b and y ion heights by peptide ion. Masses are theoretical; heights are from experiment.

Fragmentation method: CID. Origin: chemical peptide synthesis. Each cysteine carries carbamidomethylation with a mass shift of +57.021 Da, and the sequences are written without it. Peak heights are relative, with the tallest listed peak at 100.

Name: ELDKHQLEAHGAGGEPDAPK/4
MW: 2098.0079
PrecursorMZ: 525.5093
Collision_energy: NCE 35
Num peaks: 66
147.113 1 y1
158.105 1 y3(2+)
243.134 5 b2
244.166 46 y2
251.129 1 b6(3+)
264.145 65 y5(2+)
312.161 4 b5(2+)
315.203 100 y3
328.666 1 y6(2+)
345.833 1 y11(3+)
355.517 2 b9(3+)
357.177 1 y7(2+)
358.161 2 b3
369.512 3 y12(3+)
376.190 4 b6(2+)
385.688 27 y8(2+)
401.204 7 b10(3+)
412.527 4 y13(3+)
420.211 6 b11(3+)
421.206 2 y9(2+)
430.230 14 y4
432.732 4 b7(2+)
443.890 13 b12(3+)
449.717 26 y10(2+)
450.221 5 y14(3+)
462.897 9 b13(3+)
481.904 5 b14(3+)
486.256 1 b4
492.907 35 y15(3+)
497.254 8 b8(2+)
518.246 4 y11(2+)
524.918 1 b15(3+)
527.282 47 y5
532.772 1 b9(2+)
538.594 25 y16(3+)
553.765 30 y12(2+)
581.292 73 y17(3+)
595.611 26 b17(3+)
601.302 13 b10(2+)
619.634 64 y18(3+)
623.315 4 b5
629.812 3 b11(2+)
651.641 12 b19(3+)
656.325 27 y6
657.329 11 y19(3+)
674.828 37 y14(2+)
693.842 2 b13(2+)
713.346 52 y7
722.352 4 b14(2+)
738.857 11 y15(2+)
751.373 1 b6
770.368 82 y8
786.874 22 b15(2+)
835.400 1 b16(2+)
841.405 11 y9
864.457 1 b7
871.434 1 y17(2+)
892.914 3 b17(2+)
898.427 12 y10
928.432 1 b18(2+)
928.948 1 y18(2+)
976.958 2 b19(2+)
993.500 1 b8
1035.485 1 y11
1201.596 1 b10
1235.565 1 y13

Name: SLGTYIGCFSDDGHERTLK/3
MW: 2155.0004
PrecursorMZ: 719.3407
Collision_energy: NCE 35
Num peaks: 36
201.123 1 b2
258.145 3 b3
259.176 1 y4(2+)
260.197 1 y2
359.193 2 b4
361.245 1 y3
392.227 1 y6(2+)
420.738 3 y7(2+)
478.251 3 y8(2+)
517.346 2 y4
522.256 1 b5
535.765 1 y9(2+)
579.281 1 y10(2+)
635.340 5 b6
652.815 14 y11(2+)
692.361 8 b7
732.830 2 y12(2+)
761.341 32 y13(2+)
783.447 2 y6
817.883 30 y14(2+)
820.338 2 b15(2+)
840.469 3 y7
852.392 2 b8
898.389 2 b16(2+)
899.415 30 y15(2+)
948.913 3 b17(2+)
949.939 10 y16(2+)
955.496 3 y8
978.449 100 y17(2+)
1005.455 3 b18(2+)
1034.991 1 y18(2+)
1086.492 1 b10
1157.555 1 y10
1201.519 1 b11
1316.546 1 b12
1510.627 1 b14

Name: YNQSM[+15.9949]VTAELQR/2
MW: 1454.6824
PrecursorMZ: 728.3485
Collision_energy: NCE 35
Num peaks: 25
278.114 10 b2
303.178 14 y2
359.198 1 y6(2+)
406.172 10 b3
416.262 46 y3
482.250 2 y8(2+)
493.204 7 b4
525.766 3 y9(2+)
545.304 72 y4
589.795 44 y10(2+)
616.341 52 y5
640.240 17 b5
646.817 17 y11(2+)
717.389 100 y6
739.308 18 b6
816.457 67 y7
840.356 14 b7
911.393 24 b8
963.493 36 y8
1040.435 23 b9
1050.525 78 y9
1153.519 16 b10
1178.583 28 y10
1281.578 19 b11
1292.626 1 y11